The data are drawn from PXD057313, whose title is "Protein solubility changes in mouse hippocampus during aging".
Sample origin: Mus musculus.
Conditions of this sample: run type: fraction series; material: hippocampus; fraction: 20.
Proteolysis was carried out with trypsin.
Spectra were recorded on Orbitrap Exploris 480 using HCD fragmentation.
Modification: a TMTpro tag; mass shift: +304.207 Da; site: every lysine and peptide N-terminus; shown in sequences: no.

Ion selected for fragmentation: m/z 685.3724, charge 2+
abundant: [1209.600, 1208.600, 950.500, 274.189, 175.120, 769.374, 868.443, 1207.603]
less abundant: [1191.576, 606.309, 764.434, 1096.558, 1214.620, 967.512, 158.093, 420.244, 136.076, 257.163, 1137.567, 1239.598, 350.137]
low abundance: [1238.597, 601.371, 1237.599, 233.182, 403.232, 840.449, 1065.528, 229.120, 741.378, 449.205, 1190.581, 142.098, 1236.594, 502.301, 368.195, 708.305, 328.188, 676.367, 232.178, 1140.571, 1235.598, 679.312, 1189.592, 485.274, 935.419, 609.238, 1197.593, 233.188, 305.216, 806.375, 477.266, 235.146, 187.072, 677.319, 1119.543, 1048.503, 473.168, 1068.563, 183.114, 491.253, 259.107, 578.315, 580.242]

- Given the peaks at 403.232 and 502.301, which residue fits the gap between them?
  Peak-to-peak difference 99.069; matches valine (V), residue mass 99.068.

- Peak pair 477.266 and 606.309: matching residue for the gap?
  Gap of 129.043 observed, consistent with residue mass 129.043 for glutamate (E).

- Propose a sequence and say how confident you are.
  DGEYVVEVR
Confidence in the match: 99%

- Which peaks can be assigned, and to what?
  175.120 (y1), 274.189 (y2), 403.232 (y3), 502.301 (y4), 601.371 (y5), 764.434 (y6), 950.500 (y8), 420.244 (b1), 477.266 (b2), 606.309 (b3), 769.374 (b4), 868.443 (b5), 967.512 (b6), 1096.558 (b7), 158.093 (y1-NH3), 257.163 (y2-NH3), 485.274 (y4-NH3), 578.315 (a3), 741.378 (a4), 840.449 (a5), 1068.563 (a7), 676.367 (prec-H2O^2+), 187.072 (int(GE)), 229.120 (int(VE)), 328.188 (int(VVE)), 350.137 (int(GEY)), 449.205 (int(GEYV)), 491.253 (int(EYVV)), 136.076 (Y immonium), 305.216 (tag ion)